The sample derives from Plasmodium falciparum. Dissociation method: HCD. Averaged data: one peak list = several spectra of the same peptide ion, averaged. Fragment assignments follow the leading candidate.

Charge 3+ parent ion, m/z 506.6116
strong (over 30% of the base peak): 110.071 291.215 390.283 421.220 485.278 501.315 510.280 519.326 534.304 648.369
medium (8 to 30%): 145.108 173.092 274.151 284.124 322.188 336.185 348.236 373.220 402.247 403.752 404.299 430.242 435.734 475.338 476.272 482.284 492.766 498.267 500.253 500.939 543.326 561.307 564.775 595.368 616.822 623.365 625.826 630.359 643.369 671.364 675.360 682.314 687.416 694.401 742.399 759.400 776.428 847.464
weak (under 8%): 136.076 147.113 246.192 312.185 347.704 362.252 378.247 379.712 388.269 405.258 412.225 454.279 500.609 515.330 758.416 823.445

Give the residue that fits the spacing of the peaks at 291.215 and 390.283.
gap=99.068; residue=valine (V); residue mass=99.068

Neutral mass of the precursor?
By the relation M = (m/z − 1.00728) × 3, M is 1516.813 Da.

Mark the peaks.
imm. H 110.07, cleaved tag 145.11, b1 274.15, y1 291.22, internal LHA 322.19, b4(2+) 336.19, y5-H2O(2+) 379.71, y2 390.28, b2 421.22, b6(2+) 435.73, y7(2+) 492.77, b7(2+) 500.25, p-H2O(3+) 500.61, p-NH3(3+) 500.94, y3-H2O 501.32, y3 519.33, b3 534.30, b8(2+) 564.78, y4-H2O 630.36, a4 643.37, y4 648.37, b4 671.36, b5 742.40, y5-H2O 758.42, y5-NH3 759.40, y5 776.43, y6 847.46

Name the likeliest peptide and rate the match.
(itraq4)-EFLHAQEEVK(itraq4)
Est. probability: 99%

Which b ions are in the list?
b1, b2, b3, b4, b5, b6, b7 and b8.

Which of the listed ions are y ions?
y1, y2, y3, y4, y5, y6 and y7.

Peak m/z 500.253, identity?
The ion b7(2+) accounts for m/z 500.253: the first 7 residues (EFLHAQE), charge 2+.